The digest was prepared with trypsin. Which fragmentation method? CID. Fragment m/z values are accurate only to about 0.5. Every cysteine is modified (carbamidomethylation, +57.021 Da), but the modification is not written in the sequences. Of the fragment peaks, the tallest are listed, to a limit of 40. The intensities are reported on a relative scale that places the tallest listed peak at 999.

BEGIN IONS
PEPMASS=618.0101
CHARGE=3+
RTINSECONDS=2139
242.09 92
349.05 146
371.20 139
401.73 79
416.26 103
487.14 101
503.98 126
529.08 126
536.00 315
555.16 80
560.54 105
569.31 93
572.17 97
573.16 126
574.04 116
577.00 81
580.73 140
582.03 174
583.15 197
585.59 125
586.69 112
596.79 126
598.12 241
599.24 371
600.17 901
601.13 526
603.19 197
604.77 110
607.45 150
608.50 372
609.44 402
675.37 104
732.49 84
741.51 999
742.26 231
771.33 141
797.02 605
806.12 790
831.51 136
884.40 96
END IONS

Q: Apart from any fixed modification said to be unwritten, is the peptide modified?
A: No, none to report.

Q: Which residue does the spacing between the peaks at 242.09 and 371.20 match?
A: That is a gap of 129.11, so it matches glutamate (E) (residue mass 129.04).

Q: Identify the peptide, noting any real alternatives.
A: LKEPSTNVVLADHVTTK
Estimated confidence: 0.99

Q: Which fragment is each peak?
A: b2 (242.09), y3 (349.05), b3 (371.20), b15^3 (536.00), b5 (555.16), b11^2 (577.00), y11^2 (599.24), y14^2 (741.51), y7 (771.33), y15^2 (806.12), y8 (884.40)

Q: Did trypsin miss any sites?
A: 1 altogether: after K2.

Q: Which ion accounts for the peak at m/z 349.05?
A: Ion y3 is the peak at m/z 349.05: the last 3 residues (TTK), charge 1+.